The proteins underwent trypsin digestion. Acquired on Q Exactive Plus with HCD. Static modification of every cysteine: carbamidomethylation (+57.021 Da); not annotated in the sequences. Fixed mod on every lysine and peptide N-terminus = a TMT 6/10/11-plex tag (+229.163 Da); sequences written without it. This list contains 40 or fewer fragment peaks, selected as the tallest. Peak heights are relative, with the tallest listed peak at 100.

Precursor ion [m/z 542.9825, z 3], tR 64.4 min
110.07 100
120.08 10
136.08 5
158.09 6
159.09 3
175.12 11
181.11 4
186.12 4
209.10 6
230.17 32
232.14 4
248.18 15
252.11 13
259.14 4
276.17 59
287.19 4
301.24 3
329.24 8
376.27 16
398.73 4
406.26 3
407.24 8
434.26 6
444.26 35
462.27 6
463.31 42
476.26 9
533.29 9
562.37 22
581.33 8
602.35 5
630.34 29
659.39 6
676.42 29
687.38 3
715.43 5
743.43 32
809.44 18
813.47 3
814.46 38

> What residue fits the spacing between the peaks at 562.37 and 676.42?
The distance between the peaks is 114.05, which fits the residue mass of asparagine (N), 114.04.

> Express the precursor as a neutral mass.
1625.926 Da, i.e. (m/z − 1.00728) × 3.

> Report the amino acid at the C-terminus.
Residue: lysine (K).

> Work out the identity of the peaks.
376.27 y1 +K
463.31 y2 +S
562.37 y3 +V
676.42 y4 +N
813.47 y5 +H
407.24 y5++
329.24 b1 +V
444.26 b2 +N[Deamidated]
630.34 b3 +W
743.43 b4 +L
814.46 b5 +A
476.26 b6++ +H
533.29 b7++ +N
659.39 y4-NH3
398.73 y5-NH3++
301.24 a1
602.35 a3
715.43 a4
181.11 int AH-CO
209.10 int AH
252.11 int HN
110.07 Imm-H
159.09 Imm-W
230.17 intact tag

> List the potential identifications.
VN[Deamidated]WLAHNVSK
P(correct): 99%

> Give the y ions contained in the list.
y1, y2, y3, y4 and y5.